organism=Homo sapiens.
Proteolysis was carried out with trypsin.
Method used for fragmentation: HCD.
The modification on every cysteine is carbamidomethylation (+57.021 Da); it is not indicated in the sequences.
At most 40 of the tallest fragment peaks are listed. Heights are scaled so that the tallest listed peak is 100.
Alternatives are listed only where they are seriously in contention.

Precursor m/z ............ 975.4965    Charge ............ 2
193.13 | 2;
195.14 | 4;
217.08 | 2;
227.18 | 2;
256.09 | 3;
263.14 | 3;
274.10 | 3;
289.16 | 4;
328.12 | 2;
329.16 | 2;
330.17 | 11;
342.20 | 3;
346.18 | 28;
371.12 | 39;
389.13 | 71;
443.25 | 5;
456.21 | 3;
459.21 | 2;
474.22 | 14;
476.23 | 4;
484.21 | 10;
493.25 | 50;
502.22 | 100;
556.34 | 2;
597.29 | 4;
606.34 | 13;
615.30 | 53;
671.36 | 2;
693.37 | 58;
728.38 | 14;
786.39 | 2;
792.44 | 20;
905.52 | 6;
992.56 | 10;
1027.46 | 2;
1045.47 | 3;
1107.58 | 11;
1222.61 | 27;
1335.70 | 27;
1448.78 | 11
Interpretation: [Carbamyl]-ETDLLLDDSLVSIFGNR
Probability correct: 99%
Mods: carbamylation on the N-terminus
Calculated monoisotopic mass: 1948.9742 Da
Explained intensity: 96%
Cleavages seen: 14 of 16
Species: Homo sapiens
Neutral mass: 1948.978 Da
Order not shown by the fragments: E1-T2, N16-R17
Fragment assignments: y2 289.16, y3 346.18, y4 493.25, y5 606.34, y6 693.37, y7 792.44, y8 905.52, y9 992.56, y10 1107.58, y11 1222.61, y12 1335.70, y13 1448.78, b2 274.10, b3 389.13, b4 502.22, b5 615.30, b6 728.38, b9 1045.47, y3-17 329.16, y4-17 476.23, b2-18 256.09, b3-18 371.12, b4-18 484.21, b5-18 597.29, b9-18 1027.46, a4 474.22, internal-TD 217.08, internal-LL 227.18, internal-TDL 330.17, internal-DLL 342.20, internal-TDLL 443.25